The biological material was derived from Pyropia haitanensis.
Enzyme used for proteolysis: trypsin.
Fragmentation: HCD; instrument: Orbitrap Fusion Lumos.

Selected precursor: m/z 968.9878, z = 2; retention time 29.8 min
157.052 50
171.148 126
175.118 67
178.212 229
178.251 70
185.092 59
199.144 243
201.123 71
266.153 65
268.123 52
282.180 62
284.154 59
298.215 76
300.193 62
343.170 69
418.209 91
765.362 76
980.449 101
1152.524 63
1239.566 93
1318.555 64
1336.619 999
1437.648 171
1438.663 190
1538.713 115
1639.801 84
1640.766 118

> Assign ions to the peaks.
mz,ion
175.118,y1+ +R
418.209,y4+ +GAD
765.362,y7+ +AFE
980.449,y9+ +SQ
1152.524,y11+ +TA
1239.566,y12+ +S
1336.619,y13+ +P
1437.648,y14+ +T
1538.713,y15+ +T
199.144,b2+ +VV
298.215,b3+ +V
343.170,y3-H2O+
171.148,a2+
185.092,internal-PS
201.123,internal-VT
282.180,internal-VVT-H2O
300.193,internal-VVT
1438.663,y14+ isotope

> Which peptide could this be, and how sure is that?
VVVTTTPSTASQAFEGADR
Match probability: 0.99
Also possible: none close

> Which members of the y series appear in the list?
y1, y4, y7, y9, y11, y12, y13, y14 and y15.

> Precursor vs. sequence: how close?
The computed m/z is 968.9842; the error is therefore +3.7 ppm.